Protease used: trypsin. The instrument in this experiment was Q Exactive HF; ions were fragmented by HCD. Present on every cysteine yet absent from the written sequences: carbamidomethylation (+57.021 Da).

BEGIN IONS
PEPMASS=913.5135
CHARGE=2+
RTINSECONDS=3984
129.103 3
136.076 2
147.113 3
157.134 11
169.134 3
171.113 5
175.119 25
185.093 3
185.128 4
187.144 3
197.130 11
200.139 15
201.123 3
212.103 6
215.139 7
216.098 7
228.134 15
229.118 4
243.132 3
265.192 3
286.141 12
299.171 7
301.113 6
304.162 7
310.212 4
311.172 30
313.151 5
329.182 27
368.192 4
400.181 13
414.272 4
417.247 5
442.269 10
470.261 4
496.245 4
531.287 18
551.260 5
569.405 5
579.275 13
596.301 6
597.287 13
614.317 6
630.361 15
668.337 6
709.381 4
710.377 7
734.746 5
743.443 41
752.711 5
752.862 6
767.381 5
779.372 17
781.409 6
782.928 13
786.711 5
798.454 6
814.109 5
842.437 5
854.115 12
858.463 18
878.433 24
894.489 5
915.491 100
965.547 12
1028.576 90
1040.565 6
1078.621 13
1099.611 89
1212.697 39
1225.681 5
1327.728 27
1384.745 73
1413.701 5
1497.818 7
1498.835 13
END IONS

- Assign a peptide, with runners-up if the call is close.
  LTNLGELALGDVVNIER
Probability: 0.90

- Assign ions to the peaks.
  1384.745,y13
311.172,b3-H2O
329.182,b3
1327.728,y12
175.119,y1
531.287,y4
630.361,y5
286.141,internal LGD
197.130,b2-H2O
442.269,b4
215.139,b2
1497.818,y14
304.162,y2
417.247,y3
414.272,a4
187.144,a2